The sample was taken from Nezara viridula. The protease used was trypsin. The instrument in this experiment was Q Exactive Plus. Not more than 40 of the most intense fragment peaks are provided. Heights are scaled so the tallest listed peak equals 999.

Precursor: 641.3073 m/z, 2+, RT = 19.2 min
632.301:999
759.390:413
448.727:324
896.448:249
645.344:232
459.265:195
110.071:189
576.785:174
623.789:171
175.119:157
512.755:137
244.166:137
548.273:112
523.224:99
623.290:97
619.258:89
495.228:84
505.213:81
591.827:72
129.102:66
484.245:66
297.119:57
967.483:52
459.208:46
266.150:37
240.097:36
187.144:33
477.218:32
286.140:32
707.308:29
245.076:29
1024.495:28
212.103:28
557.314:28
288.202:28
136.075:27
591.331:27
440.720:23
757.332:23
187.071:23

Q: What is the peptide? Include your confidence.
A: {"EGAGAHNWGNLR": "99%"}

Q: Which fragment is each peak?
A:
* 175.12 = y1
* 288.20 = y2
* 459.27 = y4
* 645.34 = y5
* 759.39 = y6
* 896.45 = y7
* 448.73 = y7 2+
* 967.48 = y8
* 484.25 = y8 2+
* 1024.50 = y9
* 512.76 = y9 2+
* 548.27 = y10 2+
* 576.79 = y11 2+
* 187.07 = b2
* 523.22 = b6
* 240.10 = b3-H2O
* 297.12 = b4-H2O
* 505.21 = b6-H2O
* 619.26 = b7-H2O
* 495.23 = a6
* 632.30 = parent-H2O 2+
* 110.07 = Imm-H

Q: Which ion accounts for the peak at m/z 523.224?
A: The signal at m/z 523.224 corresponds to b6, namely the first 6 residues (EGAGAH), charge 1+.

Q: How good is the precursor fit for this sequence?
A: Calculation gives m/z 641.3078, hence an error of -0.8 ppm.